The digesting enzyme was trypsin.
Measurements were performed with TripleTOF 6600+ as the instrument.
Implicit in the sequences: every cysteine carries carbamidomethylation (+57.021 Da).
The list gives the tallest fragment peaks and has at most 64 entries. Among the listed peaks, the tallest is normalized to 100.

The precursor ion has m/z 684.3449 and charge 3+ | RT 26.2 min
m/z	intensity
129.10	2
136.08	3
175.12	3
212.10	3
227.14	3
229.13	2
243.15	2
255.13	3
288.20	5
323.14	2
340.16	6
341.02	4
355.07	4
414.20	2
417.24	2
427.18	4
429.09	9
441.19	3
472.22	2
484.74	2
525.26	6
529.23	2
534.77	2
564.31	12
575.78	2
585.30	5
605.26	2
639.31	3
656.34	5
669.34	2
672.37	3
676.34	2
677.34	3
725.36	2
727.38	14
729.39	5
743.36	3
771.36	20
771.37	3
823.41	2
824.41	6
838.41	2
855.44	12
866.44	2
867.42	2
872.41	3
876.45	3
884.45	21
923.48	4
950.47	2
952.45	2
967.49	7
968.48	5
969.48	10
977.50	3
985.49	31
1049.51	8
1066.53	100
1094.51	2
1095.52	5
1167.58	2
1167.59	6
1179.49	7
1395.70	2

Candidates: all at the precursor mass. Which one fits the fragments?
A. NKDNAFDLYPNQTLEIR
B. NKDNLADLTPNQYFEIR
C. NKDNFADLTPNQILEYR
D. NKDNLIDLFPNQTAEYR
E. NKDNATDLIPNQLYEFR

Pick B, NKDNLADLTPNQYFEIR. Matching b and y ions: 5 for A, 17 for B, 3 for C, 6 for D and 9 for E.

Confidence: 99%
Ions assigned: 175.12 [y1], 288.20 [y2], 417.24 [y3], 564.31 [y4], 727.38 [y5], 855.44 [y6], 969.48 [y7], 1066.53 [y8], 1167.58 [y9], 1395.70 [y11], 243.15 [b2], 472.22 [b4], 585.30 [b5], 656.34 [b6], 771.36 [b7], 884.45 [b8], 985.49 [b9], 838.41 [y6-NH3], 952.45 [y7-NH3], 1049.51 [y8-NH3], 525.26 [y8-NH3 2+], 575.78 [y9-NH3 2+], 725.36 [y12-NH3 2+], 340.16 [b3-H2O], 639.31 [b6-NH3], 866.44 [b8-H2O], 867.42 [b8-NH3], 967.49 [b9-H2O], 968.48 [b9-NH3], 484.74 [b9-NH3 2+], 212.10 [int. PN], 136.08 [immonium Y]